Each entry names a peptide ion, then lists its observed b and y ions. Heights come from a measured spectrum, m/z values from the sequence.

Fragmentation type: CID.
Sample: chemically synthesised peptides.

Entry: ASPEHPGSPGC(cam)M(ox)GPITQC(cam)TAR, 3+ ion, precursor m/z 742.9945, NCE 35
347.204 7 y3
368.674 7 y6^2+
385.172 3 b4
473.742 33 y8^2+
502.253 13 y9^2+
507.234 23 y4
522.231 23 b5
539.225 10 b11^2+
575.771 20 y10^2+
612.742 23 b12^2+
619.283 3 b6
635.293 33 y5
641.253 30 b13^2+
655.786 10 y11^2+
676.305 27 b7
684.297 47 y12^2+
689.779 13 b14^2+
732.823 100 y13^2+
736.341 57 y6
763.337 30 b8
776.339 10 y14^2+
796.845 13 b16^2+
849.425 13 y7
853.376 93 y16^2+
860.875 17 b17^2+
917.411 7 b10
921.906 27 y17^2+
940.890 3 b18^2+
946.477 50 y8
986.427 7 y18^2+
991.414 7 b19^2+
1003.499 53 y9
1026.932 17 b20^2+
1034.953 90 y19^2+
1077.442 13 b11
1078.469 7 y20^2+
1150.534 7 y10
1224.477 10 b12
1281.499 13 b13

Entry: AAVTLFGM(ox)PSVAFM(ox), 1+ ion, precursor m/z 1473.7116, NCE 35
483.227 2 y4
570.259 1 y5
603.350 4 b6
667.312 100 y6
807.407 44 b8
814.347 10 y7
871.369 24 y8
904.460 4 b9
991.492 7 b10
1018.437 23 y9
1090.560 52 b11
1131.521 19 y10
1161.597 44 b12
1232.569 21 y11
1308.666 58 b13
1331.637 5 y12

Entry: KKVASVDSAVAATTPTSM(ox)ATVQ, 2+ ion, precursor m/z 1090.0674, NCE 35
427.303 3 b4
514.335 1 b5
565.265 2 y5
613.403 7 b6
652.297 2 y6
728.430 26 b7
753.345 2 y7
807.938 2 b17^2+
815.462 7 b8
850.398 54 y8
881.456 4 b18^2+
886.499 16 b9
916.975 9 b19^2+
951.445 31 y9
967.499 14 b20^2+
985.568 71 b10
1017.033 100 b21^2+
1052.493 15 y10
1056.605 38 b11
1123.530 9 y11
1127.642 37 b12
1194.567 18 y12
1228.690 36 b13
1293.635 7 y13
1329.737 50 b14
1364.673 2 y14
1451.705 10 y15
1527.838 3 b16
1566.732 1 y16
1614.870 2 b17
1761.905 2 b18
1832.942 1 b19

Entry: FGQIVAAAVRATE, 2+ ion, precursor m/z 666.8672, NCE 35
205.097 1 b2
249.108 13 y2
320.145 10 y3
333.156 23 b3
359.198 2 y7^2+
394.717 3 y8^2+
446.240 20 b4
476.246 60 y4
500.793 13 y10^2+
507.298 15 b10^2+
542.817 16 b11^2+
545.308 50 b5
564.822 10 y11^2+
575.315 57 y5
593.341 78 b12^2+
616.345 47 b6
646.352 71 y6
687.382 24 b7
717.389 60 y7
758.420 45 b8
788.426 100 y8
857.488 47 b9
887.495 64 y9
1000.579 21 y10
1013.589 38 b10
1084.626 31 b11
1185.659 8 y12

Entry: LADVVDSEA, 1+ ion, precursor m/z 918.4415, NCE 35
300.155 3 b3
399.224 5 b4
498.292 34 b5
520.225 11 y5
613.319 16 b6
619.293 2 y6
700.351 26 b7
734.320 2 y7
829.394 100 b8

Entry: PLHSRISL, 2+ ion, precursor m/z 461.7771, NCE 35
211.144 8 b2
219.134 7 y2
296.172 4 b5^2+
348.203 29 b3
352.714 7 b6^2+
356.709 100 y6^2+
396.230 27 b7^2+
413.251 13 y7^2+
435.235 2 b4
488.319 3 y4
575.351 28 y5
591.336 3 b5
704.420 10 b6
712.410 41 y6
791.452 5 b7
825.494 2 y7

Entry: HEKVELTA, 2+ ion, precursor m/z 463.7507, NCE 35
191.103 37 y2
267.109 26 b2
304.187 7 y3
312.161 2 b5^2+
330.700 5 y6^2+
368.703 30 b6^2+
395.204 5 b3
419.227 100 b7^2+
433.229 2 y4
494.272 5 b4
623.315 28 b5
660.393 26 y6
736.399 63 b6
789.435 28 y7

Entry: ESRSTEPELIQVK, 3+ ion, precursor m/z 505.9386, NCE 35
300.708 4 y5^2+
345.656 5 b6^2+
374.240 4 y3
394.183 2 b7^2+
413.755 100 y7^2+
458.704 7 b8^2+
460.215 1 b4
478.277 4 y8^2+
487.324 27 y4
515.246 6 b9^2+
561.263 2 b5
571.788 4 b10^2+
600.408 12 y5
635.817 1 b11^2+
650.367 2 y11^2+
685.352 3 b12^2+
690.305 25 b6
693.883 2 y12^2+
729.451 4 y6
826.503 14 y7

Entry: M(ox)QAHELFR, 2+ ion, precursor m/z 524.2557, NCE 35
175.119 10 y1
276.101 27 b2
282.661 8 y4^2+
322.187 20 y2
347.138 32 b3
351.190 11 y5^2+
386.709 14 y6^2+
435.271 28 y3
437.200 2 b7^2+
450.738 7 y7^2+
484.197 76 b4
564.314 43 y4
613.240 19 b5
701.373 92 y5
726.324 14 b6
772.410 100 y6
873.392 18 b7
900.469 7 y7